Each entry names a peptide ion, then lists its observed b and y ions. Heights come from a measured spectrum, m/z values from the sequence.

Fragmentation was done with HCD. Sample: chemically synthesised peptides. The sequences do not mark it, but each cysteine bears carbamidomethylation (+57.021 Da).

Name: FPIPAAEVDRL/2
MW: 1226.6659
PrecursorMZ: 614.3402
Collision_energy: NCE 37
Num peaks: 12
245.128 380 b2
288.203 120 y2
358.213 30 b3
403.230 10 y3
435.738 120 y8^2+
502.298 60 y4
631.341 40 y5
702.378 140 y6
773.415 150 y7
870.468 999 y8
983.552 120 y9
1080.605 30 y10

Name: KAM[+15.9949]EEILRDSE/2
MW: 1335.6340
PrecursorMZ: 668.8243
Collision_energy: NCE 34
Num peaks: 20
148.060 333 y1
200.139 761 b2
235.092 238 y2
347.175 238 b3
350.119 48 y3
476.217 95 b4
494.268 190 b8^2+
506.221 714 y4
551.782 381 b9^2+
569.258 95 y9^2+
595.298 190 b10^2+
605.260 143 b5
619.305 999 y5
718.344 190 b6
732.389 904 y6
831.428 95 b7
861.431 904 y7
990.474 951 y8
1137.509 285 y9
1208.546 190 y10

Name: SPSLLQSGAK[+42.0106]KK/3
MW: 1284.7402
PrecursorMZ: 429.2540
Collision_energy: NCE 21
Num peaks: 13
185.092 210 b2
272.124 20 b3
330.706 30 y6^2+
385.208 30 b4
394.735 50 y7^2+
451.277 210 y8^2+
498.292 30 b5
507.819 110 y9^2+
551.335 999 y10^2+
573.372 40 y5
599.861 150 y11^2+
660.404 80 y6
788.462 20 y7

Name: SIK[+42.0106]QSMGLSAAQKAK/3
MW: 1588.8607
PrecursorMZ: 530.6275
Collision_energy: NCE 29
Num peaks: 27
147.113 60 y1
201.123 200 b2
218.150 90 y2
273.174 20 y5^2+
308.692 60 y6^2+
346.245 70 y3
352.208 170 y7^2+
371.229 150 b3
387.694 50 b7^2+
408.751 40 y8^2+
437.261 70 y9^2+
474.303 90 y4
502.781 40 y10^2+
545.341 230 y5
546.298 140 y11^2+
586.320 80 b5
610.327 200 y12^2+
616.378 220 y6
622.819 20 b12^2+
686.866 90 b13^2+
695.380 999 y13^2+
703.410 500 y7
774.381 130 b7
873.515 230 y9
887.466 20 b8
1004.556 60 y10
1091.588 180 y11

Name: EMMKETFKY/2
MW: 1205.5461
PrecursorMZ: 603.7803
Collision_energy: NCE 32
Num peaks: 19
182.081 669 y1
261.090 879 b2
310.176 999 y2
392.131 90 b3
408.219 130 y6^2+
457.245 200 y3
473.739 240 y7^2+
513.243 500 b8^2+
520.226 120 b4
539.259 220 y8^2+
558.292 280 y4
649.268 360 b5
687.335 430 y5
750.316 360 b6
815.430 749 y6
897.384 270 b7
946.470 799 y7
1025.479 110 b8
1077.511 80 y8

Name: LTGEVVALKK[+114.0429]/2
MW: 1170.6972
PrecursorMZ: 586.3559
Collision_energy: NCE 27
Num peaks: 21
215.139 430 b2
261.156 170 y1
272.160 30 b3
386.258 20 y6^2+
389.251 280 y2
401.203 280 b4
450.779 20 y7^2+
479.290 60 y8^2+
500.271 200 b5
502.335 250 y3
529.814 160 y9^2+
573.372 709 y4
599.340 90 b6
670.377 80 b7
672.440 999 y5
771.509 480 y6
783.461 40 b8
900.551 100 y7
911.556 10 b9
957.573 729 y8
1058.620 160 y9

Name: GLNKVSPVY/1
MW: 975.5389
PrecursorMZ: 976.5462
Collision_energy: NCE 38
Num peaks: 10
171.113 571 b2
182.081 36 y1
281.150 89 y2
285.156 589 b3
378.202 196 y3
413.251 214 b4
465.234 107 y4
512.319 999 b5
564.303 71 y5
599.351 303 b6

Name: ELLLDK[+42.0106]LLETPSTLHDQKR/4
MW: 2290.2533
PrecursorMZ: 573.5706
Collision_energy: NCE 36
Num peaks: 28
175.119 190 y1
216.140 40 y3^2+
243.134 320 b2
303.214 40 y2
342.183 90 y5^2+
356.218 120 b3
361.196 100 y9^3+
398.725 40 y6^2+
431.272 220 y3
449.249 100 y7^2+
469.302 40 b4
492.765 220 y8^2+
541.291 999 y9^2+
546.299 220 y4
584.329 50 b5
591.815 340 y10^2+
656.336 140 y11^2+
683.358 430 y5
712.878 140 y12^2+
754.435 150 b6
769.420 40 y13^2+
796.442 140 y6
867.519 50 b7
897.490 140 y7
984.522 180 y8
1081.575 320 y9
1182.623 40 y10
1311.665 30 y11